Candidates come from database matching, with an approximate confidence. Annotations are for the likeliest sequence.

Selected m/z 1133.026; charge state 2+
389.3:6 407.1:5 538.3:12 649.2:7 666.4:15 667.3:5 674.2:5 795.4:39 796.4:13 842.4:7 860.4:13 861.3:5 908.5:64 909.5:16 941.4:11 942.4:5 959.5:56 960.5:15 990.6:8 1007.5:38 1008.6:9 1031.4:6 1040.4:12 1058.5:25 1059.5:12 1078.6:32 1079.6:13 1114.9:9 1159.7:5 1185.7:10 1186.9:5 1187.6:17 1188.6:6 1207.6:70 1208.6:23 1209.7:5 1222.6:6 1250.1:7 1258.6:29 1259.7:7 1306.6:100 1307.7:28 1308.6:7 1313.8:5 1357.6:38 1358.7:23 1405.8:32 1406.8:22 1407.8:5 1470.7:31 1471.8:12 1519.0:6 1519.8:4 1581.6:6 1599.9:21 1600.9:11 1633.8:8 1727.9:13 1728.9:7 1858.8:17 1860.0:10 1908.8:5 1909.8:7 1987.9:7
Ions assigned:
407.1  y3
538.3  y4
666.4  y5
795.4  y6
908.5  y7
1007.5  y8
1078.6  y9
1207.6  y10
1306.6  y11
1405.8  y12
1519.0  y13
1633.8  y14
1908.8  y16
860.4  b8
959.5  b9
1058.5  b10
1187.6  b11
1258.6  b12
1357.6  b13
1470.7  b14
1599.9  b15
1727.9  b16
1858.8  b17
1987.9  b18
389.3  y3-H2O
649.2  y5-NH3
842.4  b8-H2O
941.4  b9-H2O
1159.7  a11
1040.4  b10-H2O or y18^2+
667.3  y5 isotope
796.4  y6 isotope
861.3  b8 isotope
909.5  y7 isotope
960.5  b9 isotope
1008.6  y8 isotope
1059.5  b10 isotope
1079.6  y9 isotope
1188.6  b11 isotope
1208.6  y10 isotope
1259.7  b12 isotope
1307.7  y11 isotope
1358.7  b13 isotope
1406.8  y12 isotope
1471.8  b14 isotope
1600.9  b15 isotope
1728.9  b16 isotope
1860.0  b17 isotope
Possible sequences:
#1 DAVADC(cam)DLVVEAVLEQMEMK: near certain, 99%
Mods: carbamidomethylation on C6
Elemental formula: C94H157N23O35S3
Calculated monoisotopic mass: 2264.0375 Da
Backbone bonds with an ion: 14 of 19
Source protein: 3-hydroxybutyryl-CoA dehydrogenase (B2M23_01185, A0AAC9QR95)
Residues: 75-94

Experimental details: In terms of species, the sample is from Eubacterium limosum. Sample conditions: strain: ATCC 8486; genome: CP019962.1; material: cells; treatment: gamma-butyrobetaine as growth substrate; dose: 50 mM; medium: defined anaerobic low salt medium. The peptides come from proteins digested with trypsin. Instrument: Orbitrap Fusion. The fragment scans are low resolution (about ±0.5 m/z).